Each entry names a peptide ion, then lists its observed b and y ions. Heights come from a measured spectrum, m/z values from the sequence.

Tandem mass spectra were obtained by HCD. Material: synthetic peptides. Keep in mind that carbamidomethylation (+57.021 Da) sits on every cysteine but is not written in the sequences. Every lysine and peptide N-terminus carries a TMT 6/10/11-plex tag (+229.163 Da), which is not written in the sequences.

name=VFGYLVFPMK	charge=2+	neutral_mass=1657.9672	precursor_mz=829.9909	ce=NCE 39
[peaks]
ion 329.239: 50 b1
ion 376.276: 39 y1
ion 476.307: 19 b2
ion 507.316: 6 y2
ion 533.328: 24 b3
ion 604.369: 100 y3
ion 696.392: 44 b4
ion 751.437: 51 y4
ion 809.476: 48 b5
ion 850.506: 14 y5
ion 908.544: 38 b6
ion 963.590: 8 y6
ion 1055.613: 17 b7
ion 1126.653: 2 y7
ion 1183.675: 4 y8
ion 1330.743: 5 y9

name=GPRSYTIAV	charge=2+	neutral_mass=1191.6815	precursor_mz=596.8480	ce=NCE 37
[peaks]
ion 118.086: 22 y1
ion 189.123: 47 y2
ion 287.192: 8 b1
ion 302.207: 1 y3
ion 314.192: 9 b4 2+
ion 395.724: 10 b5 2+
ion 446.248: 87 b6 2+
ion 502.790: 86 b7 2+
ion 538.309: 100 b8 2+
ion 540.346: 3 b3
ion 627.378: 1 b4
ion 790.441: 3 b5
ion 891.489: 26 b6
ion 906.504: 5 y8
ion 1004.573: 14 b7
ion 1075.610: 7 b8

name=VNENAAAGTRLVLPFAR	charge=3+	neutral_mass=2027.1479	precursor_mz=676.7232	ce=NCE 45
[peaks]
ion 175.119: 100 y1
ion 245.642: 2 y4 2+
ion 246.156: 11 y2
ion 329.239: 29 b1
ion 393.224: 6 y3
ion 443.282: 25 b2
ion 486.311: 1 y8 2+
ion 490.277: 48 y4
ion 536.835: 2 y9 2+
ion 565.346: 1 y10 2+
ion 572.324: 45 b3
ion 600.864: 3 y11 2+
ion 603.361: 25 y5
ion 607.328: 24 b10 2+
ion 636.383: 2 y12 2+
ion 663.870: 16 b11 2+
ion 671.901: 3 y13 2+
ion 686.367: 58 b4
ion 702.430: 25 y6
ion 713.404: 30 b12 2+
ion 728.923: 7 y14 2+
ion 757.404: 38 b5
ion 769.946: 17 b13 2+
ion 793.444: 3 y15 2+
ion 815.514: 24 y7
ion 818.473: 3 b14 2+
ion 828.441: 27 b6
ion 850.466: 9 y16 2+
ion 892.007: 1 b15 2+
ion 899.478: 13 b7
ion 956.500: 7 b8
ion 1057.548: 5 b9

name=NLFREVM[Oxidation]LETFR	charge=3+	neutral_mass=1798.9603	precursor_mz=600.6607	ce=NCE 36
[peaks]
ion 175.119: 100 y1
ion 322.187: 18 y2
ion 333.184: 1 y5 2+
ion 344.213: 28 b1
ion 380.737: 43 b4 2+
ion 406.702: 2 y6 2+
ion 423.235: 61 y3
ion 445.258: 26 b5 2+
ion 456.236: 1 y7 2+
ion 457.297: 65 b2
ion 494.793: 18 b6 2+
ion 552.278: 39 y4
ion 568.310: 23 b7 2+
ion 598.808: 2 y9 2+
ion 604.366: 38 b3
ion 624.852: 11 b8 2+
ion 665.362: 52 y5
ion 689.374: 35 b9 2+
ion 728.884: 3 y11 2+
ion 739.897: 24 b10 2+
ion 812.397: 17 y6
ion 813.432: 16 b11 2+
ion 911.466: 5 y7
ion 988.578: 3 b6
ion 1040.508: 5 y8
ion 1377.740: 2 b9